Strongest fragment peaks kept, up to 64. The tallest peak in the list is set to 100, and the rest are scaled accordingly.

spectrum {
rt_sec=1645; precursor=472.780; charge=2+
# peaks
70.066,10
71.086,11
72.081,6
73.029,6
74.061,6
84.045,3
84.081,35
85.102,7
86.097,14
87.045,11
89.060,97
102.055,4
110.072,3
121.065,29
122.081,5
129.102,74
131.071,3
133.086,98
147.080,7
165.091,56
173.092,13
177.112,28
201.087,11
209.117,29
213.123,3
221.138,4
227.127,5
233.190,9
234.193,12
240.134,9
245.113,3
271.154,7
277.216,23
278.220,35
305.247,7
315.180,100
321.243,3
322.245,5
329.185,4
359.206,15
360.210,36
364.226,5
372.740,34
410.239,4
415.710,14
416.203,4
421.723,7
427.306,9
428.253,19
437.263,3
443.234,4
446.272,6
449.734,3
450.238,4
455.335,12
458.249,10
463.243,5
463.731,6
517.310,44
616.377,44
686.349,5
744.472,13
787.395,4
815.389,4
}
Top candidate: AEKVATRGL
Reliability: 90%
Could also be: AEKVASRIA [10%]
The fragments do not clearly separate these candidates.
Modifications: none
Elemental formula: C40H73N13O13
Theoretical neutral mass: 943.5451 Da
Bonds covered: 5 of 8
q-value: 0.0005
Species: Homo sapiens
Measured neutral mass: 943.545 Da
Peak identities under the best match:
| m/z | ion |
|---|---|
| 446.272 | y4 |
| 517.310 | y5 |
| 616.377 | y6 |
| 744.472 | y7 |
| 372.740 | y7(2+) |
| 437.263 | y8(2+) |
| 201.087 | b2 |
| 329.185 | b3 |
| 428.253 | b4 |
| 364.226 | y7-NH3(2+) |
| 410.239 | b4-H2O |
| 173.092 | a2 |
| 72.081 | immonium V |
| 74.061 | immonium T |
| 84.045 | immonium E-H2O |
| 84.081 | immonium K-NH3 |
| 86.097 | immonium L/I |
| 102.055 | immonium E |

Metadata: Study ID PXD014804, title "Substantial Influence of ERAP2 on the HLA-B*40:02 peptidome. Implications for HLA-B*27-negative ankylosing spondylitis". Source species: Homo sapiens. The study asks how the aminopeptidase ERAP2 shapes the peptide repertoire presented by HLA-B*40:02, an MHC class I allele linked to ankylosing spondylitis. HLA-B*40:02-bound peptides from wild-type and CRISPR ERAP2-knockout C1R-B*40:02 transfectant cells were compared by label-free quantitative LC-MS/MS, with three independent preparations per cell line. The peptides were analyzed without enzymatic digestion. Fragmentation: HCD; instrument: Q Exactive.